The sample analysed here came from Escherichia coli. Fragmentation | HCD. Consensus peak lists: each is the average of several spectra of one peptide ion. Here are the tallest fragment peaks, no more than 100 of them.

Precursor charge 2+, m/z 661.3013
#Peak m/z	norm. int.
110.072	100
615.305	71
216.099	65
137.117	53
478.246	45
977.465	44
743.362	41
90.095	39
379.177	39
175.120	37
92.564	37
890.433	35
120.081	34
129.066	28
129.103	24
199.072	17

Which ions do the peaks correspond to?
175.120 = y1; 379.177 = y3; 478.246 = y4; 615.305 = y5; 743.362 = y6; 890.433 = y7; 977.465 = y8; 216.099 = b2; 199.072 = b2-NH3; 110.072 = H immonium; 120.081 = F immonium

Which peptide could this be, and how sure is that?
- TNESFQHVTCR	99%